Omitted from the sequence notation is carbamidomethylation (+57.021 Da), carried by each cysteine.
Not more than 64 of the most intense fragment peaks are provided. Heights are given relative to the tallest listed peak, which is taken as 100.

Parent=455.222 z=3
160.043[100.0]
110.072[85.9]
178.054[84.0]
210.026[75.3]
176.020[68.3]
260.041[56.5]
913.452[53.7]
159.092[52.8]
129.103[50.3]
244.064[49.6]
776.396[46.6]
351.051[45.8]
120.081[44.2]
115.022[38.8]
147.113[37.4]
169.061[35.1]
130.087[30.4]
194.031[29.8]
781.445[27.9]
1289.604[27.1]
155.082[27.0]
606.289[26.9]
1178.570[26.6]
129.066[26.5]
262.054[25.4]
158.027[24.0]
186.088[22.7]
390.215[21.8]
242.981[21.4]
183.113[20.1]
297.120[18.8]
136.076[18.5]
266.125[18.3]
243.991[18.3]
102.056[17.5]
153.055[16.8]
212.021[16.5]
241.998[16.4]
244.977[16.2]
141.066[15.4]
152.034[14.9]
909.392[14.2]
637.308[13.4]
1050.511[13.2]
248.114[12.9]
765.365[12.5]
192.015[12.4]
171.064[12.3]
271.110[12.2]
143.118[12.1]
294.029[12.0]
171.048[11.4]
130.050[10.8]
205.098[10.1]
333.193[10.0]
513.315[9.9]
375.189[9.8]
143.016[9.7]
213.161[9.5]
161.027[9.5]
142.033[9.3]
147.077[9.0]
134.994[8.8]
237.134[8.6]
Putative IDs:
1) GQGAHHGLSEGWK (confidence 99%)
Modifications: none; Chemical formula: C59H86N20O18; Monoisotopic mass: 1362.6429 Da; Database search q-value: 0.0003; Protein: Suprabasin (SBSN, Q6UWP8); Residues: 207-219; Organism: Homo sapiens; Precursor neutral mass: 1362.644 Da; Termini: one end was not made by the enzyme
Fragment annotation: y_1 +K at 147.113, y_2 +W at 333.193, y_3 +G at 390.215, y_5 +SE at 606.289, y_7 +GL at 776.396, y_8 +H at 913.452, y_9 +H at 1050.511, y_11 +GA at 1178.570, b_2 +GQ at 186.088, y_1-H2O at 129.103, y_1-NH3 at 130.087, y_12-NH3 at 1289.604, b_2-NH3 at 169.061, b_4-NH3 at 297.120, internal GAH at 266.125, Imm-E at 102.056, Imm-H at 110.072, Imm-W at 159.092

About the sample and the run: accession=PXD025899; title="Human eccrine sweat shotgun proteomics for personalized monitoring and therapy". The sample under study is from Homo sapiens. The sample: material: eccrine sweat; clinical group: healthy. Cleaved with trypsin. The instrument in this experiment was Q Exactive Plus. Processing: isotope clusters collapsed and converted to charge 1; other peaks left as measured.